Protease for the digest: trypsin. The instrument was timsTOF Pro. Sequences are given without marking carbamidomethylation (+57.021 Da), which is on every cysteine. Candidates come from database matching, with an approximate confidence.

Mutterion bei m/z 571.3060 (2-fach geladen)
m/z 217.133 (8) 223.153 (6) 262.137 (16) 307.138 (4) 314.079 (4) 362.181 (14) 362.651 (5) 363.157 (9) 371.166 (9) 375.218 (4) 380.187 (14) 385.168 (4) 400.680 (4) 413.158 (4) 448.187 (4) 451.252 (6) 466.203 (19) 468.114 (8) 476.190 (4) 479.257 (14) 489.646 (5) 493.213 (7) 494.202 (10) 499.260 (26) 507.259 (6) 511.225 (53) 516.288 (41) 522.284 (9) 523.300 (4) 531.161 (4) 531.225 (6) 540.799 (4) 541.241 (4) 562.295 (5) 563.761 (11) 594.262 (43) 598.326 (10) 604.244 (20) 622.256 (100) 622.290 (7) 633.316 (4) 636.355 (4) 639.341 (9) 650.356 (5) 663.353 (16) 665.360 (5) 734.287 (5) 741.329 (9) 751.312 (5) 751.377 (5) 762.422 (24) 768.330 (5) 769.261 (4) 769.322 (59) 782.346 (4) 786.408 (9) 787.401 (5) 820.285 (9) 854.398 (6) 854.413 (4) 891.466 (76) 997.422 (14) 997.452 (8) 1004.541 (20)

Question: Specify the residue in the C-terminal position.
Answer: R, that is, arginine.

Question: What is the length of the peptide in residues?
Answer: Number of residues: 9.

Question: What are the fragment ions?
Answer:
516.288: y4
663.353: y5
762.422: y6
891.466: y7
1004.541: y8
380.187: b3
479.257: b4
499.260: y4-NH3
362.181: b3-H2O
223.153: a2
562.295: p-H2O^2+

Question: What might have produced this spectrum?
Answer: HIEVFPPFR (confident, 99%)